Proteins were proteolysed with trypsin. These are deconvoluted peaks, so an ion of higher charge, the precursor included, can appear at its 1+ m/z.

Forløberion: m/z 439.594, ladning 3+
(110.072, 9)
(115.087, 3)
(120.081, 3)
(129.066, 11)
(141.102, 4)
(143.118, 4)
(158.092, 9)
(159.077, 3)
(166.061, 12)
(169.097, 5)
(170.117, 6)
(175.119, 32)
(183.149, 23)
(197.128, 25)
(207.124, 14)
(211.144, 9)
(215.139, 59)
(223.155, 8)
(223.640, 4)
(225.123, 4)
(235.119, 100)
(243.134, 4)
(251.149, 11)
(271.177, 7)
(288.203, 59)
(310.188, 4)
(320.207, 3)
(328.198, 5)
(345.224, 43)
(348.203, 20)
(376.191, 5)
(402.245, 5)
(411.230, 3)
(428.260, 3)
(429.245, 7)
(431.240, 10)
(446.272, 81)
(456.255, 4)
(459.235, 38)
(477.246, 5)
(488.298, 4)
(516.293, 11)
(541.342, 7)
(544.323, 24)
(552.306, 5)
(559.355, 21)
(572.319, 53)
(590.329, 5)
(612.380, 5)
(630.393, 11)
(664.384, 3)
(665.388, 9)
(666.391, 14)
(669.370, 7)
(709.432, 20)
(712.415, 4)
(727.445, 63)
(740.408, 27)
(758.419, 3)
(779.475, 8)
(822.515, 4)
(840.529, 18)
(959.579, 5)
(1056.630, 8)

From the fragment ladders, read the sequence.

In neutral form, the 3+ precursor at m/z 439.594 has a mass of 1315.760 Da.

Start at 19.018 (water plus a proton) and follow the y series from the C-terminus:
y1 175.119: +156.101 = R
y2 288.203: +113.084 = L/I
y3 345.224: +57.021 = G
y4 446.272: +101.048 = T
y5 559.355: +113.083 = L/I
y6 630.393: +71.038 = A
y7 727.445: +97.052 = P
y8 840.529: +113.084 = L/I
Whole peptide (MH+) minus the last y ion: 476.24 = a gap, left open

b ladder, starting at 1.007 for a proton, read from the N-terminus:
b2 243.134: +242.127 = possibly E + L/I, or K + N (order not shown)
b4 477.246: +234.112 = possibly A + Y, or F + S, or H + P (order not shown)
b5 590.329: +113.083 = L/I
b7 758.419: +168.090 = possibly A + P (order not shown)

Putting the steps together: [242.127][234.112]LPALTGLR. This is not a full sequence. L = Leu or Ile.

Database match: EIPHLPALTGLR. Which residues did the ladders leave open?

242.127: EI, 242.127 by calculation
234.112: PH, 234.112 by calculation
The whole peptide comes to 1315.761 Da, against 1315.760 measured.

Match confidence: very high, 99%
Fragment matches: 110.072 [H immonium], 141.102 [internal-PA-CO], 158.092 [y1-NH3], 159.077 [internal-TG], 169.097 [internal-PA], 175.119 [y1], 183.149 [internal-IP-CO], 207.124 [internal-PH-CO], 211.144 [internal-IP], 215.139 [a2], 223.155 [internal-HL-CO], 223.640 [y4++], 225.123 [b2-H2O], 235.119 [internal-PH], 243.134 [b2], 251.149 [internal-HL], 271.177 [y2-NH3], 288.203 [y2], 328.198 [y3-NH3], 345.224 [y3], 348.203 [internal-IPH], 428.260 [y4-H2O], 429.245 [y4-NH3], 446.272 [y4], 459.235 [b4-H2O], 477.246 [b4], 516.293 [internal-PHLPA], 541.342 [y5-H2O], 559.355 [y5], 572.319 [b5-H2O], 590.329 [b5], 612.380 [y6-H2O], 630.393 [y6], 669.370 [b6-H2O], 709.432 [y7-H2O], 727.445 [y7], 740.408 [b7-H2O], 758.419 [b7], 822.515 [y8-H2O], 840.529 [y8], 959.579 [y9-H2O], 1056.630 [y10-H2O]